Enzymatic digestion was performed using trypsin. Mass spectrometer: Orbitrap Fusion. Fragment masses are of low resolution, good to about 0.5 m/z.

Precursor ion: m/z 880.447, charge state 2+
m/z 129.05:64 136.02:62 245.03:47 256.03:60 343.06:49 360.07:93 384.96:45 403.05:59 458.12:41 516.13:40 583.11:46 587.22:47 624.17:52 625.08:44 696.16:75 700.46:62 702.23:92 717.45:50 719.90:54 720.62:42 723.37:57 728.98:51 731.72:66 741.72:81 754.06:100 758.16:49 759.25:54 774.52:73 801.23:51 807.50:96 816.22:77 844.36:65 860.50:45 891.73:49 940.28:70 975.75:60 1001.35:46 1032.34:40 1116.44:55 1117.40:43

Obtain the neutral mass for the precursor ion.
1758.879 Da; that is (m/z − 1.00728) times 2.

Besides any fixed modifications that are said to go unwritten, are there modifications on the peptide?
No, there is none to report.

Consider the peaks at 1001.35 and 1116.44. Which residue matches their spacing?
The peaks are 115.09 apart, matching aspartate (D) with residue mass 115.03.

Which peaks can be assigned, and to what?
b3-H2O 256.03, y3 360.07, b4 403.05, b5 516.13, y5 587.22, y6 702.23, b7 759.25, y13++ 801.23, y8 1001.35, y9 1116.44, y9 M+1 1117.40

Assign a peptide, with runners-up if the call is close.
  GTDELKDWLDNINVK - 0.99